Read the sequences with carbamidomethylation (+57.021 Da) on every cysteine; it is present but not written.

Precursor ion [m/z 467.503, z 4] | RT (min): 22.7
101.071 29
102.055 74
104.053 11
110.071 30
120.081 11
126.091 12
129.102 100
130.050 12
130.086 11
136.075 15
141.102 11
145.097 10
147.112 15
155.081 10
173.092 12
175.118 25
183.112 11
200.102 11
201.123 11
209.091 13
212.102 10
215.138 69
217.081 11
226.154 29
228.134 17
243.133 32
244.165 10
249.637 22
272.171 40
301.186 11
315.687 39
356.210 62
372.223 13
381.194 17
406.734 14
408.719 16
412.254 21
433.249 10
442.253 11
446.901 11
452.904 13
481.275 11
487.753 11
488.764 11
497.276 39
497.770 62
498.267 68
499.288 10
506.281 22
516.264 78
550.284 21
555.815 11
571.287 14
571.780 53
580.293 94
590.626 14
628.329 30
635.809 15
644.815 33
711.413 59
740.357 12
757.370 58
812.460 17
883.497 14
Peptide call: KPSVSEEVQATPNKAGPK
Confidence: 99%
Runners-up: none in contention
PTMs: none
Chemical formula: C80H135N23O28
Monoisotopic mass: 1865.9847 Da
Share of listed intensity explained: 49%
From protein: G patch domain-containing protein 8 (GPATCH8, Q9UKJ3)
Residues: 1105-1122
Neutral mass: 1865.983 Da
Order not shown by the fragments: K1-P2, S3-V4, P12-K14
Peak annotations:
ion	m/z
y1-H2O	129.102
imm E	102.055
y10-NH3++ isotope	498.267
y10-NH3++	497.770
y7++	356.210
y7	711.413
b7	757.370
y10-H2O++	497.276
b6	628.329
imm Q	101.071
b2	226.154
y10++	506.281
b4	412.254
y8	812.460
y1	147.112
y8++	406.734
y9	883.497
y4	372.223
y3	301.186
y11++	555.815
y9++	442.253
b5-H2O	481.275
y1-NH3	130.086
y9-H2O++	433.249
b5	499.288
y2	244.165

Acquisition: In terms of species, the sample is from Homo sapiens. Experimental condition: method: strong cation exchange fractionation; extract: strong cation exchange peptide fraction; fraction: SCX fraction 5. Digestion of the proteins employed trypsin. The data were collected using HCD fragmentation.